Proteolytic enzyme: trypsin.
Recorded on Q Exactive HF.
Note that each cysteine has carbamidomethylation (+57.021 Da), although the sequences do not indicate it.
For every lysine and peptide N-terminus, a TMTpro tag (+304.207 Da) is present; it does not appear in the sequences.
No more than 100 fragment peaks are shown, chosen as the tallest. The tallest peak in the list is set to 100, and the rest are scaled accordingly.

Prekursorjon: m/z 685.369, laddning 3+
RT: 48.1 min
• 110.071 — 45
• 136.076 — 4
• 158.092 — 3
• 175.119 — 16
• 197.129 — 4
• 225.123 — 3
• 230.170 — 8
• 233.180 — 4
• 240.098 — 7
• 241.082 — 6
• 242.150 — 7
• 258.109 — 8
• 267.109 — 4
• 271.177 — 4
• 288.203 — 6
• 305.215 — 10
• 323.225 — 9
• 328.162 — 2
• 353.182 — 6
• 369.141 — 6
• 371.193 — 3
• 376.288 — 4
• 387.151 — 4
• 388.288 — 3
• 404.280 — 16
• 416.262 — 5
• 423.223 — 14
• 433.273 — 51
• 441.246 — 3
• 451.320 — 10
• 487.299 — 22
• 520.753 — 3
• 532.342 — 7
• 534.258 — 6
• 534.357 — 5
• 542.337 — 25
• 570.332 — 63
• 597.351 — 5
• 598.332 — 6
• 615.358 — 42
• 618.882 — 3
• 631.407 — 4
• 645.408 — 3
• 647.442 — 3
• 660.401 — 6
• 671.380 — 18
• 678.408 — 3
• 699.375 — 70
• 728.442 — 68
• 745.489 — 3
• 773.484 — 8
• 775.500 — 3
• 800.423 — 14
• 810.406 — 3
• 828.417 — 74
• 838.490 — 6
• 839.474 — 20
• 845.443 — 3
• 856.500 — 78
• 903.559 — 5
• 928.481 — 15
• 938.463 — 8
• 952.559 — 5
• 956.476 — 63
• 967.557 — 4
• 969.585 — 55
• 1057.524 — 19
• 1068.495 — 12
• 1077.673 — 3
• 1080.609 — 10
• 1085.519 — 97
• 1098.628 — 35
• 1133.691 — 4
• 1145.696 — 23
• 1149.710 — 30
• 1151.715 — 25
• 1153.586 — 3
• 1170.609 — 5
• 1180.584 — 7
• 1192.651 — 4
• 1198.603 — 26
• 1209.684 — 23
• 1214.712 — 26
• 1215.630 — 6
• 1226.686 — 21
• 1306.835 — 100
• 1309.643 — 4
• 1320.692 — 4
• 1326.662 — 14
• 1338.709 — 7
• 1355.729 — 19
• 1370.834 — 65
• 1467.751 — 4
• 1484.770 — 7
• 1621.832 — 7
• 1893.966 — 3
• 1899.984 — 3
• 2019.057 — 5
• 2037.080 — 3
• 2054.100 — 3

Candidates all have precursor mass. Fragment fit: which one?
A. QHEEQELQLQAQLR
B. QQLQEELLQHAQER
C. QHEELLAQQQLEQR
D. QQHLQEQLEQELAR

QHEEQELQLQAQLR, labeled A. For the b and y ions, the match counts are 21 for A, 3 for B, 9 for C and 3 for D.

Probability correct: 99%
Fragment ions: immonium H (110.071), y1-NH3 (158.092), y1 (175.119), EQ-H2O internal (240.098), LQ internal (242.150), EQ internal (258.109), HE internal (267.109), y2-NH3 (271.177), y2 (288.203), cleaved tag (305.215), QAQ internal (328.162), QEL-H2O internal (353.182), EEQ-H2O internal (369.141), QEL internal (371.193), EEQ internal (387.151), y3 (416.262), b1 (433.273), QLQA internal (441.246), y4 (487.299), b6-H2O^2 (534.258), a2 (542.337), b2 (570.332), y5-NH3 (598.332), y5 (615.358), a3 (671.380), b3 (699.375), y6 (728.442), a4 (800.423), b4-H2O (810.406), b4 (828.417), y7-NH3 (839.474), y7 (856.500), a5 (928.481), b5-H2O (938.463), y8-NH3 (952.559), b5 (956.476), y8 (969.585), a6 (1057.524), b6-NH3 (1068.495), y9-H2O (1080.609), b6 (1085.519), y9 (1098.628), a7 (1170.609), b7-H2O (1180.584), b7 (1198.603), y10 (1226.686), b8-NH3 (1309.643), b8 (1326.662), y11-NH3 (1338.709), y11 (1355.729), y12-NH3 (1467.751), y12 (1484.770), y13 (1621.832), parent (2054.100)